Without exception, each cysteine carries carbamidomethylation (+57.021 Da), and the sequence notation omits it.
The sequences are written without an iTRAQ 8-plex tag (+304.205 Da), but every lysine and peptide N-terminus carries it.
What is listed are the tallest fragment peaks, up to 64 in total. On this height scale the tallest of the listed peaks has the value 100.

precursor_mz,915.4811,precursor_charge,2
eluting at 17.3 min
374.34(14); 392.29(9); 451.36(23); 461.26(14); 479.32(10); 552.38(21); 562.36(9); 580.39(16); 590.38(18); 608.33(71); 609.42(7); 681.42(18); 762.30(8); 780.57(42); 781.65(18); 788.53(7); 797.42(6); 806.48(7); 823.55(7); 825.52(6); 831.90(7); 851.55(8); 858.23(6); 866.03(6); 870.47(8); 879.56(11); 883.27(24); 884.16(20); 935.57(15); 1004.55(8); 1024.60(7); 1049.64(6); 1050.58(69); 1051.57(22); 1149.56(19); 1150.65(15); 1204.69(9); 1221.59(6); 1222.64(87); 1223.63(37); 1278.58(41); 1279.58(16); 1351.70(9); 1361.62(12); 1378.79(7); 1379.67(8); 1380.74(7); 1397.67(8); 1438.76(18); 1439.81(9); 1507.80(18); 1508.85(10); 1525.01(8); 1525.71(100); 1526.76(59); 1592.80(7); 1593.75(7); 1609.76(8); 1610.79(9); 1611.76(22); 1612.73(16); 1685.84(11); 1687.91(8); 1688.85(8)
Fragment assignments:
y1 +K 451.36
y2 +T 552.38
y3 +E 681.42
y4 +V 780.57
y6 +ED 1024.60
y8 +PT 1222.64
y9 +E 1351.70
y10 +S 1438.76
b1 +S 392.29
b2 +S 479.32
b3 +E 608.33
b5 +PT 806.48
b6 +E 935.57
b7 +D 1050.58
b8 +V 1149.56
b9 +E 1278.58
b10 +T 1379.67
y8-H2O 1204.69
b2-H2O 461.26
b3-H2O 590.38
b5-H2O 788.53
b10-H2O 1361.62
a3 580.39
b3 iso1 609.42
y4 iso1 781.65
b7 iso1 1051.57
b8 iso1 1150.65
y8 iso1 1223.63
b9 iso1 1279.58
b10 iso1 1380.74
y10 iso1 1439.81
Proposed peptide: SSEPTEDVETK, confident, 99%
Modified residues: only the fixed ones
Molecular formula: C63[13C]14H128N18[15N]2O30
Monoisotopic mass: 1828.9516 Da
Matched intensity: 59%
Cleavages seen: 9 of 10
Neutral mass: 1828.948 Da

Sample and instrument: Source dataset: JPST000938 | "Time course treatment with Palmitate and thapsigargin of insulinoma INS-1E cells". Sample from Rattus rattus. Proteolytic enzyme: trypsin. The fragmentation method was CID, and the measurements were made on LTQ Orbitrap Velos. Low-resolution MS/MS; allow 0.5 m/z on fragment masses.